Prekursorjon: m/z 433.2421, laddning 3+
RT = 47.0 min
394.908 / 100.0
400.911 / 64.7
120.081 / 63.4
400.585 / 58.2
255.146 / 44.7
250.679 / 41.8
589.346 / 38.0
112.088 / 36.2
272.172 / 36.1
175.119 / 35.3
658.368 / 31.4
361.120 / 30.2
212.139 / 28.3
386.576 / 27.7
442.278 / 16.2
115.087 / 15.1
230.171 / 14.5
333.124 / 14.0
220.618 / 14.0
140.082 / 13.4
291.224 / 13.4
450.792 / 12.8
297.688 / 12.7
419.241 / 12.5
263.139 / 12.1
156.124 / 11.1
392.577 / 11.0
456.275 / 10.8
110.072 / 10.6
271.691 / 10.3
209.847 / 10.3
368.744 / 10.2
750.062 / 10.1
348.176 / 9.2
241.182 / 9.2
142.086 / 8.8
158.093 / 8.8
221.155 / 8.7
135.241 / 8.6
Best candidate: (+229.16)-RRS(+79.97)GLFPR
How sure: 0.99
Modifications: a TMT 6/10/11-plex tag on the N-terminus and phosphorylation on S3; Calculated monoisotopic mass: 1296.7019 Da; Mass error: +2.0 ppm; Cleavages seen: 5 of 7; From protein: Rap1 GTPase-activating protein 2 (Rap1gap2, Q5SVL6)
Assigned peaks: 175.119 is y1 | 272.172 is y2 | 419.241 is y3 | 589.346 is y5 | 271.691 is b2(2+) | 158.093 is y1-17 | 255.146 is y2-17 | 658.368 is y6-98 | 400.585 is p-98(3+) | 112.088 is imm. R-17 | 120.081 is imm. F | 230.171 is intact tag

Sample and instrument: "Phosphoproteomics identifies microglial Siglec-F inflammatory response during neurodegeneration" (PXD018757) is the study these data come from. The sample derives from Mus musculus. Recorded for this sample: method: TMT labelled, phosphopeptide enrichment, LC-MS/MS. Digested with trypsin. Ions fragmented via HCD.